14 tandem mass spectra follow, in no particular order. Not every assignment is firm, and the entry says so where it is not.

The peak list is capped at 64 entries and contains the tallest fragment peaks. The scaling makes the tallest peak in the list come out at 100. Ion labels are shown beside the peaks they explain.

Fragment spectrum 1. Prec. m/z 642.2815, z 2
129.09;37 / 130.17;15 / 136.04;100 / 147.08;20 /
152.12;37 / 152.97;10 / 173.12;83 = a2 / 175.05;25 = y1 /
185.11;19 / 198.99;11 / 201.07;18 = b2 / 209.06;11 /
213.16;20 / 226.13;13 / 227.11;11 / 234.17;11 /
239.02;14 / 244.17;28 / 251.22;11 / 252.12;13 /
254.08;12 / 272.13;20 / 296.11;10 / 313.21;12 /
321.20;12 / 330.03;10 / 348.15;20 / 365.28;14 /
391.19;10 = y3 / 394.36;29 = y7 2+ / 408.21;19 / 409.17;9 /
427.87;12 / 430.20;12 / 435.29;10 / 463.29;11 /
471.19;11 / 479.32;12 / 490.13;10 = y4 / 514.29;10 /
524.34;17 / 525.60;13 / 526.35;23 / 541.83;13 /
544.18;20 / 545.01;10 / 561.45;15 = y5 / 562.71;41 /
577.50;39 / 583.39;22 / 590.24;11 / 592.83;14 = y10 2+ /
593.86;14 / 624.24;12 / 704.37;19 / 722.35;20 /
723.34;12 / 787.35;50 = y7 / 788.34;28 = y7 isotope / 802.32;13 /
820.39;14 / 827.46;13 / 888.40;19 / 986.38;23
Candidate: VTS[Phospho]EPEAVSER
Estimated probability: 95%
Next best: VT[Phospho]SEPEAVSER, probability 5%
The peaks do not settle the modification site.

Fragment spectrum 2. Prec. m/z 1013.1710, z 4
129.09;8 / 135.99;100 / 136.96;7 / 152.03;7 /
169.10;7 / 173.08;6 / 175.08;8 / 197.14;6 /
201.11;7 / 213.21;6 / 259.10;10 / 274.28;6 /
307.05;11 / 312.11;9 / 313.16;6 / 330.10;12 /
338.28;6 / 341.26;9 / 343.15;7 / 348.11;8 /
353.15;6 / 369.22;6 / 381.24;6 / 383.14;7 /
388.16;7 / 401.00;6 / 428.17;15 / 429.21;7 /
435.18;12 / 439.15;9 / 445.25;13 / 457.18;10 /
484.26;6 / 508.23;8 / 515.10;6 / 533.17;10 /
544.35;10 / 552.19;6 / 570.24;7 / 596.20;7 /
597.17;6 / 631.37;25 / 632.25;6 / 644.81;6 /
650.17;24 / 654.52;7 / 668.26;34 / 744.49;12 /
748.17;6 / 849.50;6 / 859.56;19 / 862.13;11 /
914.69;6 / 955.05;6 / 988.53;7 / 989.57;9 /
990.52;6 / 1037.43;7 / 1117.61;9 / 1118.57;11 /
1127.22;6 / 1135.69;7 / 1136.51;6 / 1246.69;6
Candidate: not identified

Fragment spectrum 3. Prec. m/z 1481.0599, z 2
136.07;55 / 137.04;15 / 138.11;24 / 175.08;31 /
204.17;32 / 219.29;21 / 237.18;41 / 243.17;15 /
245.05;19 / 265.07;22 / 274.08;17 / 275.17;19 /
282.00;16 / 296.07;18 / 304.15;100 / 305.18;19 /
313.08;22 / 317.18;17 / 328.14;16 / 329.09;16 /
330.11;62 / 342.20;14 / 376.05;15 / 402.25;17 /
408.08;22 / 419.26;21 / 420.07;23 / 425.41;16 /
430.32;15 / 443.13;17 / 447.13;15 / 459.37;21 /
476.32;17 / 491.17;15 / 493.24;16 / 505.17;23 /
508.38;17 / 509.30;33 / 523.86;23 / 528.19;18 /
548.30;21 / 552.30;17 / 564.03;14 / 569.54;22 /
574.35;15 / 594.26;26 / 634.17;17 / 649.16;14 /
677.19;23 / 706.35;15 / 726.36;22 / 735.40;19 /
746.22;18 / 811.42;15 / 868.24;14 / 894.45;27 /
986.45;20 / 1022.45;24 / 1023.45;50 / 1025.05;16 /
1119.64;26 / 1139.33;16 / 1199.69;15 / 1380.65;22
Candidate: not identified

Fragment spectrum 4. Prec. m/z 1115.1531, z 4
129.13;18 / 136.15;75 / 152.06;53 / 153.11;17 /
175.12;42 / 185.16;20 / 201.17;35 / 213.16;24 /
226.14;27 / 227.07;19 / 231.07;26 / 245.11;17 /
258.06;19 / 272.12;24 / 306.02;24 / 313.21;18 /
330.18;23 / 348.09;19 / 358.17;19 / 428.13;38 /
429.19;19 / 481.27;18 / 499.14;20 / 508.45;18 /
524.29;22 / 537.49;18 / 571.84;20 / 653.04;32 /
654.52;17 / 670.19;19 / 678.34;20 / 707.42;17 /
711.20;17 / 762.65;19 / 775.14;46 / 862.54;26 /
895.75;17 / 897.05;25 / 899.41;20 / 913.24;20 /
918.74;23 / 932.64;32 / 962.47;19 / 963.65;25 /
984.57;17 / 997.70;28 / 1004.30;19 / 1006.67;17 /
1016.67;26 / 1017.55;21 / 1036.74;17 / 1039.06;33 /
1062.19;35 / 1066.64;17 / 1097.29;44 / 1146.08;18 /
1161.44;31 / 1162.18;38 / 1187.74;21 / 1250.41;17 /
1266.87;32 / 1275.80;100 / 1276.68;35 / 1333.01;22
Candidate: none found

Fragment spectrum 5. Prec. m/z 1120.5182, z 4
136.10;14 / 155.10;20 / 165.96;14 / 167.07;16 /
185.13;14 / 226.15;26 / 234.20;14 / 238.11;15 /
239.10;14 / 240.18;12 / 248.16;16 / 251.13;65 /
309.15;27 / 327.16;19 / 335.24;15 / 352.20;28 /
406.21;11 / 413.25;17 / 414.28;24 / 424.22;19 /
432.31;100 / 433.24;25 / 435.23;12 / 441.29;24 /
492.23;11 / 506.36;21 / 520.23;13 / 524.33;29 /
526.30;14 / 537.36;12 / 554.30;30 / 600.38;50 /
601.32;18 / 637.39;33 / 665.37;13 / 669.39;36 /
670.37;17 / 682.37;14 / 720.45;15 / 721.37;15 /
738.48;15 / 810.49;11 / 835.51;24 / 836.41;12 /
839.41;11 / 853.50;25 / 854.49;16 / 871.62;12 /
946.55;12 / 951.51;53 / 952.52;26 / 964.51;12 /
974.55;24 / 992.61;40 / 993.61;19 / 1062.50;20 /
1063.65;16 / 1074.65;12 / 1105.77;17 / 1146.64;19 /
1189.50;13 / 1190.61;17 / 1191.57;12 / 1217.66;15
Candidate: no peptide assigned

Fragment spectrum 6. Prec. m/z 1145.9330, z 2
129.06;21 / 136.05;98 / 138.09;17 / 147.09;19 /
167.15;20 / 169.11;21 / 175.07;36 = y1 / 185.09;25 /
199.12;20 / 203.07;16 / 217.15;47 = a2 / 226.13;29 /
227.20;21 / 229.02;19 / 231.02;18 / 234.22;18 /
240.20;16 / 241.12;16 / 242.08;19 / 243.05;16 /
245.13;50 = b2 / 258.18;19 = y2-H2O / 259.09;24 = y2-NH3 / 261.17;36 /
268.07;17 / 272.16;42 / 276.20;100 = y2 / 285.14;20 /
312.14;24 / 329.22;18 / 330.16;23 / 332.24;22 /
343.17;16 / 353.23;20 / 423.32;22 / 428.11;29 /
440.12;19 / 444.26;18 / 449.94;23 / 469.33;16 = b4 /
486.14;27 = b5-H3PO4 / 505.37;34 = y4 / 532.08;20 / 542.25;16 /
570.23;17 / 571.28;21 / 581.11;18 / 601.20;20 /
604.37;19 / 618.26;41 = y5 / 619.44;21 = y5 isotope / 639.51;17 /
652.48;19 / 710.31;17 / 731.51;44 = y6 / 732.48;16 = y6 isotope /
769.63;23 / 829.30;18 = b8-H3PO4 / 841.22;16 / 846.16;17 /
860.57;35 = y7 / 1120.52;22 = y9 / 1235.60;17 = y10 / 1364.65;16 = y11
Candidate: DEGS[Phospho]DIDDEDMEELLNDTR
Estimated probability: 99%
Next best: none found

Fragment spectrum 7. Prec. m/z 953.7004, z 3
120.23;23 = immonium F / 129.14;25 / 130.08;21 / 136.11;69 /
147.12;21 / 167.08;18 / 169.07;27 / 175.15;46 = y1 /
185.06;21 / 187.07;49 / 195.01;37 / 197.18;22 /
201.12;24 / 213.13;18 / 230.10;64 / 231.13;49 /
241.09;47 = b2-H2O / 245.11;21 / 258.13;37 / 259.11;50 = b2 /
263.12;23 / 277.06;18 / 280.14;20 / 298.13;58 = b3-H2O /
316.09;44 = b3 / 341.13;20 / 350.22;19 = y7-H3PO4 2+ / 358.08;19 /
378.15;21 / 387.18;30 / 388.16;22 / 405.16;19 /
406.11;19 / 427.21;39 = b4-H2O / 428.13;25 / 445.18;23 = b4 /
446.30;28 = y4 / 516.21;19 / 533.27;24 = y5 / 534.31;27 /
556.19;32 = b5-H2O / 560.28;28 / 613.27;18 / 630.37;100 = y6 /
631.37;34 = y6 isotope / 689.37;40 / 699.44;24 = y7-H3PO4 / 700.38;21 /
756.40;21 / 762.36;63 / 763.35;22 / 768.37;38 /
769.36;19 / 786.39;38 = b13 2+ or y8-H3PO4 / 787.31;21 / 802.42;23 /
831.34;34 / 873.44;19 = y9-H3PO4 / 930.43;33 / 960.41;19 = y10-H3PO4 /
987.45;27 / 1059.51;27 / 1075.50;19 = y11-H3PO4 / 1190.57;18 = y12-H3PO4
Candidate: EEGEEFEDNMDVFDDSSSS[Phospho]PSGTLR
Estimated probability: 85%
Next best: EEGEEFEDNMDVFDDSS[Phospho]SSPSGTLR, probability 5%
The peaks do not settle the modification site.

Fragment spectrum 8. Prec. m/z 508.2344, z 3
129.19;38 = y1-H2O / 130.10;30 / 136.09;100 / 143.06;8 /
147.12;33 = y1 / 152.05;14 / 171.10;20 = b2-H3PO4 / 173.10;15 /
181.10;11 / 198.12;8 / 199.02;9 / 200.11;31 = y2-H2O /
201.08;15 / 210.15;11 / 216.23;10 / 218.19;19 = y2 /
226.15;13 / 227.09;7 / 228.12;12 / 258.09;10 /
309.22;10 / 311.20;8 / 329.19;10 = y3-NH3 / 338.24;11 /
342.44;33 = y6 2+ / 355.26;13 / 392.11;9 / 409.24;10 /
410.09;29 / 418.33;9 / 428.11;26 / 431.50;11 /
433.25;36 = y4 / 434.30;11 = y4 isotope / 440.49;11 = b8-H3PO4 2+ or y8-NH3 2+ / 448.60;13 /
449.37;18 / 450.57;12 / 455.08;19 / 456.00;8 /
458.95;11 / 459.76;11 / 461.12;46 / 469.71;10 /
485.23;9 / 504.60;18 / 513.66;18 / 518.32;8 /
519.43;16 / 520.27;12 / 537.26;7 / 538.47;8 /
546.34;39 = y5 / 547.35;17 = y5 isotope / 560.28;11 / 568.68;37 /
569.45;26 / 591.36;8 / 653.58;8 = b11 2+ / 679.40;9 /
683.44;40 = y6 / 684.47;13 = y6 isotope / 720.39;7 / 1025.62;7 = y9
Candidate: TS[Phospho]TQENVHLSQAK
Estimated probability: 60%
Next best: T[Phospho]STQENVHLSQAK, probability 35%; TST[Phospho]QENVHLSQAK, probability 5%
The peaks do not settle the modification site.

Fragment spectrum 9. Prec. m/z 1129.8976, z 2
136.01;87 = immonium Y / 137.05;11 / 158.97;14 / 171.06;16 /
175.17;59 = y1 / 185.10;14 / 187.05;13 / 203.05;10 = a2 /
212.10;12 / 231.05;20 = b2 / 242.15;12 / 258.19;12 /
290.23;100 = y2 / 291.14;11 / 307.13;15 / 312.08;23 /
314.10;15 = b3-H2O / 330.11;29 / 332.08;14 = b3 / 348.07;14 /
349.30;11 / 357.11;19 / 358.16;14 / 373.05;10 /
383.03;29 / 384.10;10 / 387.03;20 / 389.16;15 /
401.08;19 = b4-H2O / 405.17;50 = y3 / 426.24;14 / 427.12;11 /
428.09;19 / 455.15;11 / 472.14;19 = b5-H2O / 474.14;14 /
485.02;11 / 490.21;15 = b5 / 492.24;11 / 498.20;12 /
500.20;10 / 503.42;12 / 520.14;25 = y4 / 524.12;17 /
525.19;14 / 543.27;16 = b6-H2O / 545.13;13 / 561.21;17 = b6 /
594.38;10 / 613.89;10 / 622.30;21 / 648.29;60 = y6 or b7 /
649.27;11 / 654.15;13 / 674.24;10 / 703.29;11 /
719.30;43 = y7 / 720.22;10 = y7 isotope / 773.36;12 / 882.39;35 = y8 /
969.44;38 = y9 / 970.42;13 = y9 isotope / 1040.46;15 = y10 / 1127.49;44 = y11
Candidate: DDTSAASS[Phospho]DSDSASYAGADDDR
Estimated probability: 40%
Next best: DDTSAASSDS[Phospho]DSASYAGADDDR, probability 30%; DDTSAAS[Phospho]SDSDSASYAGADDDR, probability 25%
The peaks do not settle the modification site.

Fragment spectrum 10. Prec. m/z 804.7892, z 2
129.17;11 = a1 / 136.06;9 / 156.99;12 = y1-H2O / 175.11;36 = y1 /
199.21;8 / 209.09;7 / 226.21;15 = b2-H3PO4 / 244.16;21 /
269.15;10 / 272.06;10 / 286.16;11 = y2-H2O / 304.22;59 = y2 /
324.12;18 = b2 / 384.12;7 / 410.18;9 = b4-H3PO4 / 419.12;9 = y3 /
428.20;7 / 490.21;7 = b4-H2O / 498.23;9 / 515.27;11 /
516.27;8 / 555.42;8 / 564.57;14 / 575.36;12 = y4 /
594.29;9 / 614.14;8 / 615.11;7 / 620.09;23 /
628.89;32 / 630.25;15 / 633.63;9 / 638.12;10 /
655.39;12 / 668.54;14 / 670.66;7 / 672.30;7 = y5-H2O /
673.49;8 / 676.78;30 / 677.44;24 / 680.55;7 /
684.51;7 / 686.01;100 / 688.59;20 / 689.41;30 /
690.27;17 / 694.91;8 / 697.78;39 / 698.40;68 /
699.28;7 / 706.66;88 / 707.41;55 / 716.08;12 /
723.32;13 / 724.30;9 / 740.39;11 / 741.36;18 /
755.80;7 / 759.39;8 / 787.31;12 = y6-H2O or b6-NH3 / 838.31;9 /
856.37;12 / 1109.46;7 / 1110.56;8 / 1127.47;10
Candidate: RS[Phospho]PSS[Phospho]EDDRDER
Estimated probability: 60%
Next best: RS[Phospho]PS[Phospho]SEDDRDER, probability 30%; RSPS[Phospho]S[Phospho]EDDRDER, probability 5%
The peaks do not settle the modification site.

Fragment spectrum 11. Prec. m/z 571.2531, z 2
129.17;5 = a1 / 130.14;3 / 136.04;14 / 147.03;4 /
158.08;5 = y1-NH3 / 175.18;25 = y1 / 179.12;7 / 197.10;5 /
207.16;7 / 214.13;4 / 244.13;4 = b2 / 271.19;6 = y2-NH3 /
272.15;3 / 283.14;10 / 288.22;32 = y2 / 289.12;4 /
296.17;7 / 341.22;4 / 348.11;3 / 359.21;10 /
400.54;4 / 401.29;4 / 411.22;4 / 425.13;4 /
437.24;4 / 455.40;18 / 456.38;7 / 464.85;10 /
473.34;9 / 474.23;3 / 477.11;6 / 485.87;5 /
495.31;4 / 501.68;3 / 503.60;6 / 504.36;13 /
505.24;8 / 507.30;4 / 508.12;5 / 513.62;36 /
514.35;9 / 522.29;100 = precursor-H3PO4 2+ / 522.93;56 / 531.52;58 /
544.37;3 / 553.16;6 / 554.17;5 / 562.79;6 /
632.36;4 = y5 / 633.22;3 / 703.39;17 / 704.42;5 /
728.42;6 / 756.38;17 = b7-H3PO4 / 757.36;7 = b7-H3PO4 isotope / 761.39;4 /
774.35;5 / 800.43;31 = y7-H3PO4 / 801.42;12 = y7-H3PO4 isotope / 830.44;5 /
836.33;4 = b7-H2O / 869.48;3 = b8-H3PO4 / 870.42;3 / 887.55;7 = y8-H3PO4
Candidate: RSVS[Phospho]DNDIR
Estimated probability: 95%
Next best: none found

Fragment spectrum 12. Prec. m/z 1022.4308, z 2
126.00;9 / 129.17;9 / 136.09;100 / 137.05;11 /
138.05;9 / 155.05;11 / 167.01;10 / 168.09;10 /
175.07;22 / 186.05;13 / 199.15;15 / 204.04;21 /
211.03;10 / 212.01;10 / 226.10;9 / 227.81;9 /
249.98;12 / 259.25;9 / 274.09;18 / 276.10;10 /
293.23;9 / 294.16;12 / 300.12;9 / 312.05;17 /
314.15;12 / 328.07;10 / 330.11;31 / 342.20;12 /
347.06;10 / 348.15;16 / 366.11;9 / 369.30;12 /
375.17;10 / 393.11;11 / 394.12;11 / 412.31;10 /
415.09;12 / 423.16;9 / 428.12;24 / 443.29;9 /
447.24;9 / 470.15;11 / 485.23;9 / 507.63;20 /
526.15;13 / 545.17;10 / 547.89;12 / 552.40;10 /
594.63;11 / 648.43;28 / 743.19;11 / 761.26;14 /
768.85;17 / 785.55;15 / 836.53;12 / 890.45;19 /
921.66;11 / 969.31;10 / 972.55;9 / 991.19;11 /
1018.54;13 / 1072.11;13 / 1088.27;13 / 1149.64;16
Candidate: no confident match

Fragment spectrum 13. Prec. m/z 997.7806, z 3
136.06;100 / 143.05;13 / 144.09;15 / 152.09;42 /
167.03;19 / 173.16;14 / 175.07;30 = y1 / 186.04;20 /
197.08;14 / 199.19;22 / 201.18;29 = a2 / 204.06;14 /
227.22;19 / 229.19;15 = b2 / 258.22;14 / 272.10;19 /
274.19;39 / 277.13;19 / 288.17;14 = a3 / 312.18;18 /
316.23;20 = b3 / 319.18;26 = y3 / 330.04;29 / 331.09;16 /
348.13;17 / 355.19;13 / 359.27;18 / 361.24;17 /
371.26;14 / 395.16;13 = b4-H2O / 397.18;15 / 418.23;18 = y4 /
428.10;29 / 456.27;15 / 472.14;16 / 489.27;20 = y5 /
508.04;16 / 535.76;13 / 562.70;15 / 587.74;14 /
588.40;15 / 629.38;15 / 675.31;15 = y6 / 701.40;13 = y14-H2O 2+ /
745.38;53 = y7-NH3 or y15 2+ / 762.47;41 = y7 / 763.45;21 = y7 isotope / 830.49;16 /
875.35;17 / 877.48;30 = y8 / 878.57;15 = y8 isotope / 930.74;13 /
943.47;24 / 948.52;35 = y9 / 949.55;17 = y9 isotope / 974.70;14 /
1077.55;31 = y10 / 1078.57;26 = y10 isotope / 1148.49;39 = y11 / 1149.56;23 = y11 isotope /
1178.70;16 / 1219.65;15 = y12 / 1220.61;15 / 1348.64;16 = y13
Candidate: LDSPPPS[Phospho]PITEASEAAEAAEADSWAVSGR
Estimated probability: 60%
Next best: LDSPPPSPITEAS[Phospho]EAAEAAEADSWAVSGR, probability 15%; LDSPPPSPIT[Phospho]EASEAAEAAEADSWAVSGR, probability 15%; LDS[Phospho]PPPSPITEASEAAEAAEADSWAVSGR, probability 10%
The peaks do not settle the modification site.

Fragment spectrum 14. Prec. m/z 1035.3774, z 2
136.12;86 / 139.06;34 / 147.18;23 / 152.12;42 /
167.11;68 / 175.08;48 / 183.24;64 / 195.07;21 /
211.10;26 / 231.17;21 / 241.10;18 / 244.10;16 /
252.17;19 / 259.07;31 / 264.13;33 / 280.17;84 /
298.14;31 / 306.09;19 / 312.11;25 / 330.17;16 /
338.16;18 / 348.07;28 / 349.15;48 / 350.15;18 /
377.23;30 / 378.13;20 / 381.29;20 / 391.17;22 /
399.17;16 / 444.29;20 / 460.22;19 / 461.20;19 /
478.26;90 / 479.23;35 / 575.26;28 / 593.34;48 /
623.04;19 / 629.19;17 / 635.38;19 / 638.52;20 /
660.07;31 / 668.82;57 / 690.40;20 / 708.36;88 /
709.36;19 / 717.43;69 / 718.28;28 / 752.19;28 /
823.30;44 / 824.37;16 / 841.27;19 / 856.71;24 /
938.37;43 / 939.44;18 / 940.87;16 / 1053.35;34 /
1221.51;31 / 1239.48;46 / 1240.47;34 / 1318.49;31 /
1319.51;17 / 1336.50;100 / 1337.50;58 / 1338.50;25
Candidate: unassigned

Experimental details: Source organism: Mus musculus. MS instrument: Orbitrap Fusion Lumos. The fragment scans are low resolution (about ±0.5 m/z).